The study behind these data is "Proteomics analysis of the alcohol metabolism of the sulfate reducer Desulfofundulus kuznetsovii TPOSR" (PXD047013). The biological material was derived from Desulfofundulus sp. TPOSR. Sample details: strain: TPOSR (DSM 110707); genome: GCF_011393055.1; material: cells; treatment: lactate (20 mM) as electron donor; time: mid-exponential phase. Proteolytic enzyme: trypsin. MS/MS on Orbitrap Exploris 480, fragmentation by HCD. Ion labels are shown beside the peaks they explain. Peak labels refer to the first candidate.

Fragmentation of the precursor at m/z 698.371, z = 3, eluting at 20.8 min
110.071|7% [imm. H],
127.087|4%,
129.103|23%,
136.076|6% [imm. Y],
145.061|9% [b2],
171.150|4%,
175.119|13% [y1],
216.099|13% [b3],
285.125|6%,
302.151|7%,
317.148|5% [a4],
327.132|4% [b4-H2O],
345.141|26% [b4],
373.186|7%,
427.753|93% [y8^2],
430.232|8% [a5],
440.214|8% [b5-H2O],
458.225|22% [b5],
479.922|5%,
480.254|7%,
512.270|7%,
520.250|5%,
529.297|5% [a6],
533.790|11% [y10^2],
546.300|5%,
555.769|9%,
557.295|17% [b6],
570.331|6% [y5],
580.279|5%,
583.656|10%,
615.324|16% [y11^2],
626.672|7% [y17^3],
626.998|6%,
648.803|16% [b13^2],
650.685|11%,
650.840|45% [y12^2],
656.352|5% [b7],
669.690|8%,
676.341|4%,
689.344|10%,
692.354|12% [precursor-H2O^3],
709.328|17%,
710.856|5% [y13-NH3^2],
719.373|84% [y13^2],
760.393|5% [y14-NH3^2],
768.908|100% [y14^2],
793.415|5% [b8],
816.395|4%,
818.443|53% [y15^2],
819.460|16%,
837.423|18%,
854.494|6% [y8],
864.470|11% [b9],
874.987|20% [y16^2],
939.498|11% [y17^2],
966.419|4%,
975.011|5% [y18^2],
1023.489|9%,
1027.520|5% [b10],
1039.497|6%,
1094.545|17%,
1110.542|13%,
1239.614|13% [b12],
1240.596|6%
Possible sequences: {"SGAELVVHAYPDGRAPGLQR": "almost certain, 99%"}
Modified residues: none
Bond coverage: 13 of 19
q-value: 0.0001
Neutral mass: 2092.091 Da